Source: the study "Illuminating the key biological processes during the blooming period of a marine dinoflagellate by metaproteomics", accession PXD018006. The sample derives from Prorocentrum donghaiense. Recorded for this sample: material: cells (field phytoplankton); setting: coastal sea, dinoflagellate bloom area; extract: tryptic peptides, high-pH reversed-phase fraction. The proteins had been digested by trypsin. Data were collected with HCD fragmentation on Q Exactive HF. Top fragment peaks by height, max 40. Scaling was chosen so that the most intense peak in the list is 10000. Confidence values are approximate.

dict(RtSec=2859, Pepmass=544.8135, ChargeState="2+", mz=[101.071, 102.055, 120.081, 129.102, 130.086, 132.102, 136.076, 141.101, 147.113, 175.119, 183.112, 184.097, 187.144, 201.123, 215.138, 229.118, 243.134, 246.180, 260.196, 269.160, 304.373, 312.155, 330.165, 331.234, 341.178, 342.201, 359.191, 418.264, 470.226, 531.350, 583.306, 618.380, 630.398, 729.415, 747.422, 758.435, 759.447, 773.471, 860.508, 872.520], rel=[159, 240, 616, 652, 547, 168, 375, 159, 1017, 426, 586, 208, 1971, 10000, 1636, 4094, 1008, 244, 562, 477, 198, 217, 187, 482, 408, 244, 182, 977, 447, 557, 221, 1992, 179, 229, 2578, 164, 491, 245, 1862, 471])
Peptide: DLLESISALK
ID confidence: firm, 99%
Modifications: none
Residues whose order the peaks leave open: D1-L2
Identified fragments: 147.113: y1, 260.196: y2, 331.234: y3, 418.264: y4, 531.350: y5, 618.380: y6, 747.422: y7, 860.508: y8, 229.118: b2, 342.201: b3, 129.102: y1-H2O, 130.086: y1-NH3, 729.415: y7-H2O, 201.123: a2, 215.138: int. LE-CO, 243.134: int. LE, 312.155: int. LES-H2O, 330.165: int. LES, 359.191: int. SISA, 102.055: immonium E